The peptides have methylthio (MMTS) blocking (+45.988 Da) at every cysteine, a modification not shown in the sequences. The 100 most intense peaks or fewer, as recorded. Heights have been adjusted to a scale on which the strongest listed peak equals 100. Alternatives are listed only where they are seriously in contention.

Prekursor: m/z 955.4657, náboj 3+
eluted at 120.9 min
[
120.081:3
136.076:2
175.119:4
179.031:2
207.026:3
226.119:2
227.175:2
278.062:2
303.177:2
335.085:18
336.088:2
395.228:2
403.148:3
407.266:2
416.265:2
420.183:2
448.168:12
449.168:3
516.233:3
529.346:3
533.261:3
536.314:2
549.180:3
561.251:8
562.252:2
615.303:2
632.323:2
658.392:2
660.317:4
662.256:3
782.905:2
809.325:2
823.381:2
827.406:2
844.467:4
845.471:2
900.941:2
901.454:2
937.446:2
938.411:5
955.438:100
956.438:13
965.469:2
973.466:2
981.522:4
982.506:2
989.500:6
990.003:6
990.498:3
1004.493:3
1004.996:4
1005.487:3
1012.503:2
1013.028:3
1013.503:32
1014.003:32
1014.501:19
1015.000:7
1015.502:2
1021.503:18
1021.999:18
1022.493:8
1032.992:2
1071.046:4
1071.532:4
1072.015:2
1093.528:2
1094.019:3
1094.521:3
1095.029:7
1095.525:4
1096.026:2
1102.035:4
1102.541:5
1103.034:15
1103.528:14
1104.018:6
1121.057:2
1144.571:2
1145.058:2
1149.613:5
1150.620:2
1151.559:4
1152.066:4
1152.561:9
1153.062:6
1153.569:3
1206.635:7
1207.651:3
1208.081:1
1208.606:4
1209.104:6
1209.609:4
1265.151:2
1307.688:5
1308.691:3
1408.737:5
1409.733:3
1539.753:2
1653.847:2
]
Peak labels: 1021.999: y18(2+) 13C, 335.085: b3, 1021.503: y18(2+), 1103.034: y19(2+), 1103.528: y19(2+) 13C, 448.168: b4, 1152.561: y20(2+), 561.251: b5, 1022.493: y18(2+) 13C2, 1206.635: y10, 990.003: y18-64(2+) 13C, 989.500: y18-64(2+), 1153.062: y20(2+) 13C, 1408.737: y12, 1307.688: y11, 1149.613: y9, 844.467: y6, 175.119: y1, 660.317: b6, 981.522: y7, 1153.569: y20(2+) 13C2, 1409.733: y12 13C, 1308.691: y11 13C, 533.261: a5, 990.498: y18-64(2+) 13C2, 120.081: immonium F, 207.026: b2, 1094.019: y19-18(2+), 449.168: b4 13C, 1094.521: y19-18(2+) 13C, 529.346: y4, 658.392: y5, 136.076: immonium Y, 1150.620: y9 13C, 227.175: internal LL, 336.088: b3 13C, 226.119: internal PGA, 416.265: y3, 1012.503: y18-18(2+), 845.471: y6 13C, 179.031: a2, 823.381: b7, 303.177: y2, 562.252: b5 13C, 278.062: internal CQ, 632.323: a6
Matches:
- GCQLLVYPGAFNM(+15.99)TTGPAHWELLQR (highly likely, 95%)
Mass error: +5.0 ppm | From protein: Omega-amidase NIT2 (Nit2, Q497B0) | Protein positions: 169-193 | Stretches of unproven order: G1-C2, P8-M13, P17-A18

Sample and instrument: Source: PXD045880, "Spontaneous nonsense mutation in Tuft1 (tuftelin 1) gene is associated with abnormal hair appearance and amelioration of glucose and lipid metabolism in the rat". The sample analysed here came from Rattus norvegicus. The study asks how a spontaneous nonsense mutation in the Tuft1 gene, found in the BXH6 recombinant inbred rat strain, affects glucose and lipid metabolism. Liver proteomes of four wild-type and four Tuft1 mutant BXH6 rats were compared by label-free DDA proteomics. The sample: strain: BXH6 recombinant inbred; material: liver; genotype: Tuft1 nonsense mutant. Peptides were produced with trypsin as the protease. Measured on Orbitrap Exploris 480 (HCD).